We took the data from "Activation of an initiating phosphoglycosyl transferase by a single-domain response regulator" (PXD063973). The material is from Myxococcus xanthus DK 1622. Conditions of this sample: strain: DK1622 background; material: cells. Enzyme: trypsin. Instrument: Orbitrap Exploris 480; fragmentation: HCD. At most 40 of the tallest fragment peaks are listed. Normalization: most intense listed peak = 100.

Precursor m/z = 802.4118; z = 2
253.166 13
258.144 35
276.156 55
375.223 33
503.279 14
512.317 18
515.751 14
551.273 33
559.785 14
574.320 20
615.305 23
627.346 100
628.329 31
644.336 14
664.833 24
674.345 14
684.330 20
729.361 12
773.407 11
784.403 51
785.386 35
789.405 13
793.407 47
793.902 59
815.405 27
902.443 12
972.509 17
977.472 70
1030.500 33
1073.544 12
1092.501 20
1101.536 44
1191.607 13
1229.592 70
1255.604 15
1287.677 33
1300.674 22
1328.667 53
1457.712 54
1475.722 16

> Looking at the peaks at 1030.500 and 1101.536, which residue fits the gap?
gap=71.036; residue=alanine (A); residue mass=71.037

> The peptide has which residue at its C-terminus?
K, that is, lysine.

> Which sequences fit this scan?
  LRIEDGMSQAQVEK - 99%

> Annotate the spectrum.
276.156 is y(2) | 375.223 is y(3) | 503.279 is y(4) | 574.320 is y(5) | 789.405 is y(7) | 977.472 is y(9) | 1092.501 is y(10) | 512.317 is b(4) | 627.346 is b(5) | 815.405 is b(7) | 902.443 is b(8) | 1030.500 is b(9) | 515.751 is b(9)²⁺ | 1101.536 is b(10) | 551.273 is b(10)²⁺ | 1229.592 is b(11) | 615.305 is b(11)²⁺ | 1328.667 is b(12) | 664.833 is b(12)²⁺ | 1457.712 is b(13) | 729.361 is b(13)²⁺ | 258.144 is y(2)-H2O | 253.166 is b(2)-NH3 | 1073.544 is a(10) | 1300.674 is a(12) | 793.407 is precursor-H2O²⁺ | 793.902 is precursor-NH3²⁺

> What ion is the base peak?
The identity of the m/z 627.346 peak is b(5): the first 5 residues (LRIED), charge 1+.

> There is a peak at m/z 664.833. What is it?
Peak at m/z 664.833, assigned b(12)²⁺: the first 12 residues (LRIEDGMSQAQV), charge 2+.

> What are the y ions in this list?
y2, y3, y4, y5, y7, y9 and y10.

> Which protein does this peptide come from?
DUF676 domain-containing protein (MXAN_6207, Q1CZ35), residues 225 to 238.